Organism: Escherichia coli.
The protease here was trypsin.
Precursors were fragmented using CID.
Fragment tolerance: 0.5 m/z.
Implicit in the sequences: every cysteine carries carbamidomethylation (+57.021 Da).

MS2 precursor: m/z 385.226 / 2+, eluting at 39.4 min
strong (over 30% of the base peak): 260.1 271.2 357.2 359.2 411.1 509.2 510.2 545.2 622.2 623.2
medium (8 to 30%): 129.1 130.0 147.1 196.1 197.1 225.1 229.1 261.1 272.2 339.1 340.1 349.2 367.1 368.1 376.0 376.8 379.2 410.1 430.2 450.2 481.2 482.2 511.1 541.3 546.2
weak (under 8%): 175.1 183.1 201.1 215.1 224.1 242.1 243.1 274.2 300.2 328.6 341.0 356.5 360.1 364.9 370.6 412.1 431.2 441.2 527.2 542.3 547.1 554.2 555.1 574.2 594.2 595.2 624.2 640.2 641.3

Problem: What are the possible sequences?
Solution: [Gln->pyro-Glu]-QIDAVLK
Confidence in the match: 0.99
Other contenders: n/a

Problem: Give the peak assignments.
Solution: y1-H2O 129.1 | y1-NH3 130.0 | y1 147.1 | b2 225.1 | y2-H2O 242.1 | y2 260.1 | b3 340.1 | y3 359.2 | y3+i 360.1 | parent-H2O^2 376.0 | b4 411.1 | b4+i 412.1 | y4 430.2 | y4+i 431.2 | a5 482.2 | b5 510.2 | b5+i 511.1 | y5-H2O 527.2 | y5 545.2 | y6-H2O 640.2

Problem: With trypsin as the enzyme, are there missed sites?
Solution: Zero missed sites.